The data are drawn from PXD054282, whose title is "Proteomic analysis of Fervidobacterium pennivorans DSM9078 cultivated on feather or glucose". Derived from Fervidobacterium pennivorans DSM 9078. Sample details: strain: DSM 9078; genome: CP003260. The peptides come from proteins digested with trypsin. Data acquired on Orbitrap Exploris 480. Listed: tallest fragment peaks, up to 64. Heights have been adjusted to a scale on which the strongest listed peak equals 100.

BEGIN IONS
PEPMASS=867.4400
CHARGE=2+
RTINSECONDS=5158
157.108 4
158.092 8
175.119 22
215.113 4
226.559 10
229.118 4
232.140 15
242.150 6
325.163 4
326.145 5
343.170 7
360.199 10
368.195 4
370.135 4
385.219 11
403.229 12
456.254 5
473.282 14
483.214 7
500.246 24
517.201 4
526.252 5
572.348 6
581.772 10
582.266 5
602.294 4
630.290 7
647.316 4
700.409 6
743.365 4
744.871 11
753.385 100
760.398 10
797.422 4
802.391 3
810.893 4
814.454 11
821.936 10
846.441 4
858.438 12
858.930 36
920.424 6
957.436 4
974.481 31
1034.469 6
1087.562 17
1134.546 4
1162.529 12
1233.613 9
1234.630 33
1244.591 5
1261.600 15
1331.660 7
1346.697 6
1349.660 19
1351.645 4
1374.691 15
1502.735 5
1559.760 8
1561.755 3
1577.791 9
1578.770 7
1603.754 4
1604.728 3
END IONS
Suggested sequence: IDRDFIC[Carbamidomethyl]NQVLQGR (confidence 0.99)
PTMs: carbamidomethylation on C7 | Calculated monoisotopic mass: 1732.8679 Da | Precursor error: -1.4 ppm | Matched intensity: 82% | Bond coverage: 13 of 13 | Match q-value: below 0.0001 | Precursor neutral mass: 1732.865 Da | Specificity: one end was not made by the enzyme | Order taken from the database: none
Labelled peaks: y1-H2O = 157.11, y1-NH3 = 158.09, y1 = 175.12, y2-NH3 = 215.11, b2 = 229.12, y2 = 232.14, LQ internal = 242.15, y3-NH3 = 343.17, y3 = 360.20, b3-NH3 = 368.20, b3 = 385.22, y4-NH3 = 456.25, y4 = 473.28, b4-NH3 = 483.21, b4 = 500.25, y5 = 572.35, b9++ = 581.77, b5-NH3 = 630.29, b5 = 647.32, y6 = 700.41, b6-NH3 = 743.37, y12-NH3++ = 744.87, y12++ = 753.39, b6 = 760.40, y7-NH3 = 797.42, y13-NH3++ = 802.39, y13++ = 810.89, y7 = 814.45, prec-H2O++ = 858.44, prec-NH3++ = 858.93, b7 = 920.42, y8 = 974.48, b8 = 1034.47, y9 = 1087.56, b9 = 1162.53, y10 = 1234.63, b10 = 1261.60, y11-H2O = 1331.66, y11 = 1349.66, b11 = 1374.69, b12 = 1502.74, b13 = 1559.76, y13-NH3 = 1603.75